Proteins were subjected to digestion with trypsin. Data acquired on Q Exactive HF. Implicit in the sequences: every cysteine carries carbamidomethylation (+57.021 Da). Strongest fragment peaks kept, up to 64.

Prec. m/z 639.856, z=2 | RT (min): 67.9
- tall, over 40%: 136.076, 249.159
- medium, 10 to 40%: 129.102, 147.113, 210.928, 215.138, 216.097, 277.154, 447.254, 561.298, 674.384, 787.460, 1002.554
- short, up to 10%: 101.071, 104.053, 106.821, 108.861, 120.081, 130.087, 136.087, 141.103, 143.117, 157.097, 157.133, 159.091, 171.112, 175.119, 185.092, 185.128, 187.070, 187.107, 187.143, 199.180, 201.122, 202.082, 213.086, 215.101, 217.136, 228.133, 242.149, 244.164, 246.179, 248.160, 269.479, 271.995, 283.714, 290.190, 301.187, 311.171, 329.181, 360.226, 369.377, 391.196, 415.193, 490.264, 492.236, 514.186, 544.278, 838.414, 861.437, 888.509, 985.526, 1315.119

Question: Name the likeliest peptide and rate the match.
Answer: YINTLINSNVK (confidence 0.99)

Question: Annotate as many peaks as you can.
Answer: y1-H2O 129.102, y1-NH3 130.087, imm(Y) 136.076, y1 147.113, int(TL-CO) 187.143, int(NS) 202.082, int(TL) 215.138, int(NT) 216.097, int(IN) 228.133, y2 246.179, a2 249.159, b2 277.154, y6-NH3^2 329.181, y3 360.226, b3 391.196, int(NSNV) 415.193, y4 447.254, b4 492.236, y5-NH3 544.278, y5 561.298, y6 674.384, y7 787.460, y8 888.509, y9-NH3 985.526, y9 1002.554

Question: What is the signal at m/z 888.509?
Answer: Identity of m/z 888.509: y8 - the last 8 residues (TLINSNVK), charge 1+.

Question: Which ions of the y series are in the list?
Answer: y1, y2, y3, y4, y5, y6, y7, y8 and y9.

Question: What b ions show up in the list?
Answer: b2, b3 and b4.

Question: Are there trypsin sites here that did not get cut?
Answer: No.